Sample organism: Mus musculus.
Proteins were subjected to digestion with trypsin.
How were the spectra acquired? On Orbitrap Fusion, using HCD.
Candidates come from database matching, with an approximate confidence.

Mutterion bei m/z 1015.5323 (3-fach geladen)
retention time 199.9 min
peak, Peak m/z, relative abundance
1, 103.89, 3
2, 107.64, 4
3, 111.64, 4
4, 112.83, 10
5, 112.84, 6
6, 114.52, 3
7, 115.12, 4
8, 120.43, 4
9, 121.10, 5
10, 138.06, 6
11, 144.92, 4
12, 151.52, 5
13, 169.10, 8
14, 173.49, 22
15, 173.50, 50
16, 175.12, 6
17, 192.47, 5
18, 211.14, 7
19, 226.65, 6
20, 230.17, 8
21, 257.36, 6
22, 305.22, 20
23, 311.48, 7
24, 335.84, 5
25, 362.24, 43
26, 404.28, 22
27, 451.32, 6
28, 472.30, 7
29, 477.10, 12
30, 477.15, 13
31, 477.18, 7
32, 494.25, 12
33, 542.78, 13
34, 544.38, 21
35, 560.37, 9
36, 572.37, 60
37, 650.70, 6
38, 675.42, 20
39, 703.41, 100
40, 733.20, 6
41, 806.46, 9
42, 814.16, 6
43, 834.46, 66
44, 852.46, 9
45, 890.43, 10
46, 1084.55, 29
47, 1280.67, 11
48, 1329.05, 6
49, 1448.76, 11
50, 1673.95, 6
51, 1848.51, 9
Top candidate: (tmtpro)-VPPLQSSGPAC(cam)PTPAPVPPPEAPSSFR 90%
Modified residues: a TMTpro tag on the N-terminus and carbamidomethylation on C11
Formula: C131[13C]7H215N33[15N]2O40S
Monoisotopic mass: 3043.5762 Da
Cleavages seen: 7 of 26
Precursor neutral mass: 3043.575 Da
Stretches of unproven order: P2-T13, P14-A15, P16-V17, P20-F26
Fragment ions:
y1: 175.12
cleaved tag: 305.22
b1: 404.28
y9²⁺: 494.25
y10²⁺: 542.78
y8: 890.43
y10: 1084.55
y12: 1280.67
y14: 1448.76